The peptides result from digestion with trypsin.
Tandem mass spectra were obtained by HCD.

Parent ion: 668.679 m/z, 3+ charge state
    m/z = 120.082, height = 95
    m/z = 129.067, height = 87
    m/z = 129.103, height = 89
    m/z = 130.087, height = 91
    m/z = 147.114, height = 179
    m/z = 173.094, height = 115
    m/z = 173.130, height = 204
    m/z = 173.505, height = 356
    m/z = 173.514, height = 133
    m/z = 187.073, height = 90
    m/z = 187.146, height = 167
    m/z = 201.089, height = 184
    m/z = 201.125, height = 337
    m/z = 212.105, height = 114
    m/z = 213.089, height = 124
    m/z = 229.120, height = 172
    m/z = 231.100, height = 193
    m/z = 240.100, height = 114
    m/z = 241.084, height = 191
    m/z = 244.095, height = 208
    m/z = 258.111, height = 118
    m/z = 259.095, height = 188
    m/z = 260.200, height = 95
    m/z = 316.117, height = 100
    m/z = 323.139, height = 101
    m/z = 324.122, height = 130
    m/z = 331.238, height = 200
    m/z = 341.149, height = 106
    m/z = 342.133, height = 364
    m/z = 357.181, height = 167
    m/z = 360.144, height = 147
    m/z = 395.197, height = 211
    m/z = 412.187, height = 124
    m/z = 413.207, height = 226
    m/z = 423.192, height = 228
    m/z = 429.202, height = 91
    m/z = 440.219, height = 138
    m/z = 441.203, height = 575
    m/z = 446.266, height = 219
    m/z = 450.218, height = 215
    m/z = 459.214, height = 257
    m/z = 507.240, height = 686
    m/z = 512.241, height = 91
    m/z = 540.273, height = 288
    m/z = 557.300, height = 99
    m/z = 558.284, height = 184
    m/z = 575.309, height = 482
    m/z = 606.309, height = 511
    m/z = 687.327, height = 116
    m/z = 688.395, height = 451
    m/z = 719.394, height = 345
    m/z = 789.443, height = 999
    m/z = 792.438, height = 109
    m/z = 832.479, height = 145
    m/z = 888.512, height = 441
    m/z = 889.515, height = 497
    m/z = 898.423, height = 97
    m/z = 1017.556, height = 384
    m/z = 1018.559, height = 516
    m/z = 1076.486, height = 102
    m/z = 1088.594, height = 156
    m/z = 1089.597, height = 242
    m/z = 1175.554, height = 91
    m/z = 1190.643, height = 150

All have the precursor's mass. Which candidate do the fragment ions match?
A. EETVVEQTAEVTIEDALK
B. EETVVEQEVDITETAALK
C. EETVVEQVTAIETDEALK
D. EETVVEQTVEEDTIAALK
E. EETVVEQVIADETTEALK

Answer: A

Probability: 0.99
Labelled peaks: y1-H2O+ = 129.103; y1-NH3+ = 130.087; y1+ = 147.114; TA internal = 173.094; TV-CO internal = 173.130; DA internal = 187.073; AE internal = 201.089; TV internal = 201.125; VE internal = 229.120; a2+ = 231.100; EQ-H2O internal = 240.100; b2-H2O+ = 241.084; EQ internal = 258.111; b2+ = 259.095; y2+ = 260.200; EDA internal = 316.117; y3+ = 331.238; b3-H2O+ = 342.133; VEQ internal = 357.181; b3+ = 360.144; IEDA internal = 429.202; b4-H2O+ = 441.203; y4+ = 446.266; b4+ = 459.214; b5-H2O+ = 540.273; y5-H2O+ = 557.300; b5+ = 558.284; y5+ = 575.309; b6+ = 687.327; y6+ = 688.395; y7+ = 789.443; y8+ = 888.512; y8+ M+1 = 889.515; b8-H2O+ = 898.423; y9+ = 1017.556; y10+ = 1088.594